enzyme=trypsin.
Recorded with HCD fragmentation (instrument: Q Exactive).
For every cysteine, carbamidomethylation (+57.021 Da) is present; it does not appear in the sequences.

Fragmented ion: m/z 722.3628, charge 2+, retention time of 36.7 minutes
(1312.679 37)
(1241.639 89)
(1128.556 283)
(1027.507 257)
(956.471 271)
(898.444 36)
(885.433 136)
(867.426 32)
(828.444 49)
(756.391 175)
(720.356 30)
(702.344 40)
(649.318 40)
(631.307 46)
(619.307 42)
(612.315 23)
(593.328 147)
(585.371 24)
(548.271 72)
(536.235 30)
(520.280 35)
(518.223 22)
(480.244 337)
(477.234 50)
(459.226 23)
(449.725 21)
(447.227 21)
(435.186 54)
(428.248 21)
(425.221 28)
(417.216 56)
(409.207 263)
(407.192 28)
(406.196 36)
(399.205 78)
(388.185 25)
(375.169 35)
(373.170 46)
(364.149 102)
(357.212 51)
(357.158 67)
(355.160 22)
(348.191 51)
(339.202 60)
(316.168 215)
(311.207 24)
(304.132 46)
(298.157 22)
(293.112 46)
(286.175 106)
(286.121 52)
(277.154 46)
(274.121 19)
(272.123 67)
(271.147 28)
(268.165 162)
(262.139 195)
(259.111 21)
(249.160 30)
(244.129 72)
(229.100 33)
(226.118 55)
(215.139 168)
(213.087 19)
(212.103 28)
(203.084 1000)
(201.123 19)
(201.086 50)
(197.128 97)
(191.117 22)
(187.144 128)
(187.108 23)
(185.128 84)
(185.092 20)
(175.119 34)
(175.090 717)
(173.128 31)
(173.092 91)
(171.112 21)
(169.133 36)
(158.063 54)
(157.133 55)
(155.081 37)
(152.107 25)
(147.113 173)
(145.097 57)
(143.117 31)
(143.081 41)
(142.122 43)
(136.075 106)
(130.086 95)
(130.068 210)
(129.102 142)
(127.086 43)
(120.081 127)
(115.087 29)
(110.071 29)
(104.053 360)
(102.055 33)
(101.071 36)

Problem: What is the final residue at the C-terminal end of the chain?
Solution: Lysine, written K.

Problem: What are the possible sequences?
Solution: MALTAAEYLAFDK
Confidence: 99%

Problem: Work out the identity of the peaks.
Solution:
- 147.113: y(1)
- 262.139: y(2)
- 409.207: y(3)
- 480.244: y(4)
- 593.328: y(5)
- 756.391: y(6)
- 885.433: y(7)
- 956.471: y(8)
- 1027.507: y(9)
- 1128.556: y(10)
- 1241.639: y(11)
- 1312.679: y(12)
- 203.084: b(2)
- 316.168: b(3)
- 417.216: b(4)
- 129.102: y(1)-H2O
- 130.086: y(1)-NH3
- 244.129: y(2)-H2O
- 867.426: y(7)-H2O
- 612.315: y(11)-H2O++
- 298.157: b(3)-H2O
- 399.205: b(4)-H2O
- 175.090: a(2)
- 115.087: internal AA-CO
- 143.081: internal AA
- 145.097: internal TA-CO
- 155.081: internal TA-H2O
- 157.133: internal AL-CO
- 173.092: internal TA
- 185.128: internal AL
- 187.144: internal LT-CO
- 197.128: internal LT-H2O
- 201.086: internal AE
- 215.139: internal LT
- 249.160: internal YL-CO
- 268.165: internal ALT-H2O
- 272.123: internal AAE
- 277.154: internal YL
- 286.175: internal ALT
- 293.112: internal EY
- 348.191: internal YLA
- 357.212: internal ALTA
- 364.149: internal AEY
- 373.170: internal TAAE
- 388.185: internal EYL-H2O
- 406.196: internal EYL
- 435.186: internal AAEY
- 477.234: internal AEYL
- 102.055: imm(E)
- 104.053: imm(M)
- 120.081: imm(F)
- 136.075: imm(Y)

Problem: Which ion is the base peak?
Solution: For m/z 203.084, the assignment is b(2): the first 2 residues (MA), charge 1+.

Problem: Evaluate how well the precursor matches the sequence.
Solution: The error is -0.4 ppm relative to the theoretical m/z of 722.3631.

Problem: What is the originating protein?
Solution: V-type ATP synthase beta chain (atpB, A3DHP1, Acetivibrio thermocellus), residues 227 to 239.

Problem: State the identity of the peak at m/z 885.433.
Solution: m/z 885.433 corresponds to y(7), i.e. the last 7 residues (EYLAFDK), charge 1+.